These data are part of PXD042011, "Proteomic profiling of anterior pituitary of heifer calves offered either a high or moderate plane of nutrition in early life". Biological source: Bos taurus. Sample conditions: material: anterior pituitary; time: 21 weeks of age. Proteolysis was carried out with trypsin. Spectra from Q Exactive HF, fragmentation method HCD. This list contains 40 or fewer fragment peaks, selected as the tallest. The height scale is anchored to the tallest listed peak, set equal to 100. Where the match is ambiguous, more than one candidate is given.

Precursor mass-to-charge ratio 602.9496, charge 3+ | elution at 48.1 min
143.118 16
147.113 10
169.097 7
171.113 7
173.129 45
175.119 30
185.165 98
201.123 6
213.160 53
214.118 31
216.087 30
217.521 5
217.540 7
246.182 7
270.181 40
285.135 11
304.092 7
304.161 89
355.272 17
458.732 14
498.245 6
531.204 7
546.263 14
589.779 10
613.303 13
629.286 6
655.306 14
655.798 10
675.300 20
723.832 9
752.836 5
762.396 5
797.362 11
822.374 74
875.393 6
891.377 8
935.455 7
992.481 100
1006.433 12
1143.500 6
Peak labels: 175.119 is y1 +R; 304.161 is y2 +E; 458.732 is y8^2; 589.779 is y10^2 +FD; 655.306 is y11^2 +M; 723.832 is y12^2 +H; 797.362 is y13^2 +F; 214.118 is b2 +VN; 498.245 is b4 +FH; 629.286 is b5 +M; 891.377 is b7 +FD; 531.204 is int(HMFD)
Ranked matches: {"VNFHMFDVGGQRDER": "firm, 99%"}
PTMs: none | Share of listed intensity explained: 27% | Neutral mass: 1805.827 Da | Residues the ladder does not order: V1-N2, F6-D7, V8-D13